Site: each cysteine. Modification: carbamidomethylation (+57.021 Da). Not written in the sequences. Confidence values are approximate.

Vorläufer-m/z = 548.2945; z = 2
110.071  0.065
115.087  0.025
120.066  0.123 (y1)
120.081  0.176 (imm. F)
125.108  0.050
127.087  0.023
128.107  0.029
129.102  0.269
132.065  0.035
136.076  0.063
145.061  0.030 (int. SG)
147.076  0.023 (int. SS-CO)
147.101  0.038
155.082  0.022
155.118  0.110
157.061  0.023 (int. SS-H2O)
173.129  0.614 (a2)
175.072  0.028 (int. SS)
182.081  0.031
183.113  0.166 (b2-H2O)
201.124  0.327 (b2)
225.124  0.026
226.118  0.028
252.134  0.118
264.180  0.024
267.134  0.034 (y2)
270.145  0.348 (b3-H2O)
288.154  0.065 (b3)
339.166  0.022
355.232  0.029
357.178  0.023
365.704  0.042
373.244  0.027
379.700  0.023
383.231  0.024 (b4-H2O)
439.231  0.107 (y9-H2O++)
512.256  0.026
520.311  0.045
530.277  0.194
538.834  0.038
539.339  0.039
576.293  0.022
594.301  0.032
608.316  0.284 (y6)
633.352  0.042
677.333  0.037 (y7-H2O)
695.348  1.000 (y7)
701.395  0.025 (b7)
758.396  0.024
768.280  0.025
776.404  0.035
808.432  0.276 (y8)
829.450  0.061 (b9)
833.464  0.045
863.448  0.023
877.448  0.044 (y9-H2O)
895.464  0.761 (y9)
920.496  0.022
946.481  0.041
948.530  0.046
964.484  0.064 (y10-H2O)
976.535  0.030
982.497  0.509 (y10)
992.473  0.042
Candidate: LSSLSGRAGFT
P(correct): 99%
Modifications: none
Chemical formula: C47H78N14O16
Backbone bonds with an ion: 8 of 10
From protein: Cation-independent mannose-6-phosphate receptor (IGF2R, P11717)
Taxon: Homo sapiens
Neutral mass: 1094.574 Da
Order not shown by the fragments: G6-R7, A8-G9

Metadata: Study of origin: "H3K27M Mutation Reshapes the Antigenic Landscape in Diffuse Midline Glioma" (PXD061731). The sample material stems from Homo sapiens. Sample details: strain: BT245; material: cells; genotype: H3K27M knockout (mutant H3F3A allele disrupted); health: diffuse midline glioma, H3K27-altered; treatment: untreated; medium: tumour stem medium; extract: HLA class I immunoprecipitation (W6/32). No protease was used to prepare these peptides. Acquisition details: instrument Orbitrap Exploris 480, fragmentation HCD.